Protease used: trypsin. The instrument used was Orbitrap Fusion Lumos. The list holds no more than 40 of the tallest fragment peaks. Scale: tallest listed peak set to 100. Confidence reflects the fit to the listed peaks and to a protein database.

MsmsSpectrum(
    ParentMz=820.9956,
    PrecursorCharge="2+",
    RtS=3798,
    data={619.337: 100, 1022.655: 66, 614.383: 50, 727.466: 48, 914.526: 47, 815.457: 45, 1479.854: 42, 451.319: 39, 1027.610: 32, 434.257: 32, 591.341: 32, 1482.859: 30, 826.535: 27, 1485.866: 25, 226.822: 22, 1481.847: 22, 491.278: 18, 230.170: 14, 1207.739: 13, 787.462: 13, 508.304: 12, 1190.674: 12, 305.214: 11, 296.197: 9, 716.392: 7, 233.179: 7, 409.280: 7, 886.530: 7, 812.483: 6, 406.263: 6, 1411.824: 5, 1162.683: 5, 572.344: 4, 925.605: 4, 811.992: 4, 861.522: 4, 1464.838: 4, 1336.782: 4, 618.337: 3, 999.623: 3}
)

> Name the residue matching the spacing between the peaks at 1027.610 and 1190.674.
Peak-to-peak difference 163.064; matches tyrosine (Y), residue mass 163.063.

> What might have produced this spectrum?
[TMTpro]-EGQPVVLYK[TMTpro] 0.99

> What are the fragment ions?
619.337 (b3), 1022.655 (y6), 614.383 (y2), 727.466 (y3), 914.526 (b6), 815.457 (b5), 451.319 (y1), 1027.610 (b7), 434.257 (b1), 591.341 (a3), 826.535 (y4), 491.278 (b2), 1207.739 (y8), 787.462 (a5), 1190.674 (b8), 305.214 (intact tag), 296.197 (internal PVV), 716.392 (b4), 409.280 (internal PVVL), 886.530 (a6), 812.483 (prec-17^2+), 406.263 (a1), 1162.683 (a8), 572.344 (internal PVVLY), 925.605 (y5), 811.992 (prec-18^2+)

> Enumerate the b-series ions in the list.
b1, b2, b3, b4, b5, b6, b7 and b8.